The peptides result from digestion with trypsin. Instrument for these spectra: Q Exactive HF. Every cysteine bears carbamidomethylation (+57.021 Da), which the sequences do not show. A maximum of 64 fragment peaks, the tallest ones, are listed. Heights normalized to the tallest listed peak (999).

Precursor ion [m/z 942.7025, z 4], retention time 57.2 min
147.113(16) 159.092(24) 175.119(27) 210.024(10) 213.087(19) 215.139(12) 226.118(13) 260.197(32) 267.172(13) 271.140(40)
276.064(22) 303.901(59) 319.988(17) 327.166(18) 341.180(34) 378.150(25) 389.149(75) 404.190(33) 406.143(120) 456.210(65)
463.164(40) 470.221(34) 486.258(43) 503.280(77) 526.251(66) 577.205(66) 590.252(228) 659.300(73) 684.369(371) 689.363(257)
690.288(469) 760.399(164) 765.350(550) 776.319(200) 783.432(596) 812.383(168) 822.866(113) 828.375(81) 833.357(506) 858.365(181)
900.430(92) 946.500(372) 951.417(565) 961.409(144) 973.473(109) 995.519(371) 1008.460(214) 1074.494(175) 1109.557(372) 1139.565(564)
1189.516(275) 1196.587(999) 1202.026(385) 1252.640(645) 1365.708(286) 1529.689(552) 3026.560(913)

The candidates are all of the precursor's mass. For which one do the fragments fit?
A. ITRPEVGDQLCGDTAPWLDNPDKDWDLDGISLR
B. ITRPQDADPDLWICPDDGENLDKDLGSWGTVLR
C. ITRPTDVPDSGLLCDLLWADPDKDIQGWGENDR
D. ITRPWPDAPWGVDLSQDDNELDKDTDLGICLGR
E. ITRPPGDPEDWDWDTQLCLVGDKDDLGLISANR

Option C, ITRPTDVPDSGLLCDLLWADPDKDIQGWGENDR. b and y ions that find a matching peak: 2 for A, 2 for B, 20 for C, 2 for D and 2 for E.

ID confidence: 0.99
Peak identities:
y1 +R: 175.119
y3 +ND: 404.190
y5 +GE: 590.252
y6 +W: 776.319
y7 +G: 833.357
y8 +Q: 961.409
y9 +I: 1074.494
y10 +D: 1189.516
y11^2 +K: 659.300
y13 +PD: 1529.689
y13^2: 765.350
y14^2 +D: 822.866
y16^2 +WA: 951.417
y20^2: 1202.026
b2 +IT: 215.139
b6: 684.369
b7 +V: 783.432
b9 +PD: 995.519
b11 +SG: 1139.565
b12 +L: 1252.640
b15-NH3^2: 812.383
PD internal: 213.087
CD internal: 276.064
PDK internal: 341.180
LCD internal: 389.149
DPDK internal: 456.210
PDSGL internal: 470.221
immonium W: 159.092